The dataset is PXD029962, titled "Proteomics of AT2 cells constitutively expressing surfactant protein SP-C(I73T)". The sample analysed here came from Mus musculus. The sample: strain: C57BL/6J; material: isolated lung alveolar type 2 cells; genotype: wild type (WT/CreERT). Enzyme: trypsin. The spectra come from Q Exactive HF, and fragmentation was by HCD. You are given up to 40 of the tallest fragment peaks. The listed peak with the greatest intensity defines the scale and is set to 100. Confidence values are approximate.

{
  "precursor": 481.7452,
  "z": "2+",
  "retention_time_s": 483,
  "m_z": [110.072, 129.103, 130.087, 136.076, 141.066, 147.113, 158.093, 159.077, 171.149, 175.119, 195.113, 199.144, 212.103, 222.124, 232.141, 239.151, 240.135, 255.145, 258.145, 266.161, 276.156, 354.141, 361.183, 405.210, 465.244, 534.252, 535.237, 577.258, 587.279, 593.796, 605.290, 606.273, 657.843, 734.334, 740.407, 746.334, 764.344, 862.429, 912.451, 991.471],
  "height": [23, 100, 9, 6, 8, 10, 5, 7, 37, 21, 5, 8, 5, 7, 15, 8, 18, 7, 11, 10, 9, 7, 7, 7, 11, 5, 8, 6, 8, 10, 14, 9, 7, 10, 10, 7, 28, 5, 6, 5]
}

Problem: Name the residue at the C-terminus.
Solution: The residue is lysine (K).

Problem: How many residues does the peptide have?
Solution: Residues: 10.

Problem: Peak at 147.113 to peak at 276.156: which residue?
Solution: Taking the difference yields 129.043, in agreement with glutamate (E), residue mass 129.043.

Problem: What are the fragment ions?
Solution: 147.113 (y1); 276.156 (y2); 535.237 (y5); 606.273 (y6); 764.344 (y8); 199.144 (b2); 129.103 (y1-H2O); 130.087 (y1-NH3); 258.145 (y2-H2O); 746.334 (y8-H2O); 171.149 (a2)

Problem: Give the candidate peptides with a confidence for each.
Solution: {"VVGTAGSDEK": "99%"}
Further peaks fit a co-eluting peptide: QKVVEKEAETER [z=3] - 175.119 (y1); 405.210 (y3); 534.252 (y4); 605.290 (y5); 734.334 (y6); 862.429 (y7); 991.471 (y8)